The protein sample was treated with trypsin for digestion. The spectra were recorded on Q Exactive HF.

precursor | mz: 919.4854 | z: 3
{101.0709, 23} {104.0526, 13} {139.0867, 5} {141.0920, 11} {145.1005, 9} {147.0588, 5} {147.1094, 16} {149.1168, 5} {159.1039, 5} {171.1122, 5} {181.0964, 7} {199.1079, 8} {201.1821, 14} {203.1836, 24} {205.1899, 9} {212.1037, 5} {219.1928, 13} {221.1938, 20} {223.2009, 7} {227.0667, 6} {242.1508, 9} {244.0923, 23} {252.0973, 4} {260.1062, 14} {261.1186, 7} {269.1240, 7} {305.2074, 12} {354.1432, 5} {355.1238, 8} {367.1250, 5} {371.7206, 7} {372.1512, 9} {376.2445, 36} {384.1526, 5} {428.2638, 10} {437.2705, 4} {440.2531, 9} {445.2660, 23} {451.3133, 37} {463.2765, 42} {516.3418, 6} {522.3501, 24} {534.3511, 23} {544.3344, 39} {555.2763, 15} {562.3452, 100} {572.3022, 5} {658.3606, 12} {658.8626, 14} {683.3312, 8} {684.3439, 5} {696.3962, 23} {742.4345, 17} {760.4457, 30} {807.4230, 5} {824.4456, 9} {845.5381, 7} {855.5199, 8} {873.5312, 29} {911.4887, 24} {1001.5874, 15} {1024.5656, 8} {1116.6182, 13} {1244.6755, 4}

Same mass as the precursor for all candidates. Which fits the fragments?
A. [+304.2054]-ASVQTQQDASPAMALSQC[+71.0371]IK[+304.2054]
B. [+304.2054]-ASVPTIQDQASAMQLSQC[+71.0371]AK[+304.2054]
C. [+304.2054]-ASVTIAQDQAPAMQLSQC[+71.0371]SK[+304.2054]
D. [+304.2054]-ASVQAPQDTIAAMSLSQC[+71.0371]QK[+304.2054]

B, which is [+304.2054]-ASVPTIQDQASAMQLSQC[+71.0371]AK[+304.2054]. In terms of matched b and y ions, the counts are 4 for A, 14 for B, 4 for C and 4 for D.

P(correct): 90%
Peak assignments: 562.3452 [b3], 463.2765 [b2], 544.3344 [b3-18], 451.3133 [y1], 376.2445 [b1], 760.4457 [b5], 873.5312 [b6], 522.3501 [y2], 911.4887 [y5], 244.0923 [int(QD)], 696.3962 [y3], 101.0709 [immonium Q], 445.2660 [b2-18], 534.3511 [a3], 742.4345 [b5-18], 555.2763 [int(PTIQD)], 1001.5874 [b7], 260.1062 [int(MQ)], 104.0526 [immonium M], 1116.6182 [b8], 305.2074 [whole tag], 824.4456 [y4], 372.1512 [int(QDQ)], 1024.5656 [y6], 199.1079 [int(PT)], 855.5199 [b6-18], 683.3312 [int(PTIQDQ)], 181.0964 [int(PT-18)], 845.5381 [a6], 807.4230 [y4-17], 171.1122 [int(PT-28)], 1244.6755 [b9]